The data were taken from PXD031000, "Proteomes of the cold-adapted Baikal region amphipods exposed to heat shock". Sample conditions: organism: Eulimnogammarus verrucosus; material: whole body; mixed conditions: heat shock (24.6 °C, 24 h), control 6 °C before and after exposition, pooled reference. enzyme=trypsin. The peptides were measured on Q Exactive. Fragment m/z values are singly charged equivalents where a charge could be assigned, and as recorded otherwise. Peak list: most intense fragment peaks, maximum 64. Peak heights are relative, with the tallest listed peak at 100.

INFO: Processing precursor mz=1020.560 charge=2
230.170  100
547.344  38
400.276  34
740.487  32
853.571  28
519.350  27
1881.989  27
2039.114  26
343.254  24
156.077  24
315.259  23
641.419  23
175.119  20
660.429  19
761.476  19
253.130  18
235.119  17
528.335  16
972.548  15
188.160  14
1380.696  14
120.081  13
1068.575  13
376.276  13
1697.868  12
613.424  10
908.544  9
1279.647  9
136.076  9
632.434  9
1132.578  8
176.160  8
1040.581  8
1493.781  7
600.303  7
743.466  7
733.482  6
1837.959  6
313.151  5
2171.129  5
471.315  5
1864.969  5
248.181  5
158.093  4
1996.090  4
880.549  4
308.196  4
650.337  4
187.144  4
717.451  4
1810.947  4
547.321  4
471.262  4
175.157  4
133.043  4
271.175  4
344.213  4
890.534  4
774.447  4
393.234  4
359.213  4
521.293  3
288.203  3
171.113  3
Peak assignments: 120.081: F immonium; 133.043: C(cam) immonium; 158.093: y(1)-17; 171.113: internal LG; 175.119: y(1); 230.170: whole tag; 271.175: y(2)-17; 288.203: y(2); 313.151: internal PTN; 315.259: a(1); 343.254: b(1); 400.276: b(2); 519.350: a(3); 547.321: y(5); 547.344: b(3); 632.434: a(4); 660.429: b(4); 733.482: a(5); 743.466: b(5)-18; 761.476: b(5); 774.447: y(7); 880.549: a(6); 890.534: b(6)-18; 908.544: b(6); 972.548: y(9); 1040.581: a(7); 1068.575: b(7); 1132.578: y(10); 1279.647: y(11); 1697.868: y(15)
Peptide call: [TMT6plex]-LGFLTFC[Carbamidomethyl]PTNLGTTIR
ID confidence: confident
Close rivals: none
Modified residues: a TMT 6/10/11-plex tag on the N-terminus and carbamidomethylation on C7
Matched intensity: 55%
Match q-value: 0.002
Observed mass: 2039.105 Da
Order taken from the database: P8-T9, N10-L11, G12-T14